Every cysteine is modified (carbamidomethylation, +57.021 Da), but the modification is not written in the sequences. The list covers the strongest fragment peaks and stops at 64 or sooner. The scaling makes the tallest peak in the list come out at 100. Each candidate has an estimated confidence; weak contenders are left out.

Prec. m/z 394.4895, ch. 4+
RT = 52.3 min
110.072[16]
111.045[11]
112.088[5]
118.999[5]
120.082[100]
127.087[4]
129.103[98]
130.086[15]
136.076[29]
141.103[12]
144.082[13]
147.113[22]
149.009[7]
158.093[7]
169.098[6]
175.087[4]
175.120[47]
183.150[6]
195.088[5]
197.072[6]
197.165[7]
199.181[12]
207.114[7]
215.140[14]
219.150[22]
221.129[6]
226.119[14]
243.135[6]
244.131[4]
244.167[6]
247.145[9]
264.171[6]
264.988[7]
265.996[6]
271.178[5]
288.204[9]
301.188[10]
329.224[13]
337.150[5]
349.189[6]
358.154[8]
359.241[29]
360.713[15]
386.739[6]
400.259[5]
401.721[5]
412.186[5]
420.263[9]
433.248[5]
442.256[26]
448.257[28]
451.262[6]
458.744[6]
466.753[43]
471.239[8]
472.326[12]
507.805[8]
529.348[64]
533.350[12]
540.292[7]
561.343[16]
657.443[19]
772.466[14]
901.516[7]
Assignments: y1 (175.120), y2 (288.204), y3 (359.241), y4 (472.326), y5 (529.348), y6 (657.443), y6^2 (329.224), y7 (772.466), y7^2 (386.739), y8 (901.516), y8^2 (451.262), y9^2 (507.805), b3 (349.189), b4 (448.257), b5 (561.343), y1-NH3 (158.093), y2-NH3 (271.178), y8-H2O^2 (442.256), a2 (264.171), a4 (420.263), a5 (533.350), int. YGVL (433.248), imm(R-NH3) (112.088), imm(Y) (136.076)
Sequence: KYGVLIEDKGIALR
Confidence: 0.99
Alternatives: n/a
Modifications: none
Neutral mass: 1573.929 Da
Residues the ladder does not order: K1-G3

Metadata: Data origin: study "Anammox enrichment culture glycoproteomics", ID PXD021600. The study's record names Candidatus Kuenenia stuttgartensis and Candidatus Brocadia sapporoensis. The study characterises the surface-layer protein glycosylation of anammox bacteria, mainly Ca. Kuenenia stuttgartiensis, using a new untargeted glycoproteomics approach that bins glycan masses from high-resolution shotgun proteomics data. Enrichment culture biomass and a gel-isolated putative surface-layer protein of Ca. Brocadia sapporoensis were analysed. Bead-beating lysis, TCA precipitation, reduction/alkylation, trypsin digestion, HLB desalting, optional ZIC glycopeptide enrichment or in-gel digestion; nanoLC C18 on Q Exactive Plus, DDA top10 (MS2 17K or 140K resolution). Sample conditions: material: enrichment culture biomass. The digesting enzyme was trypsin. Precursors were fragmented using HCD.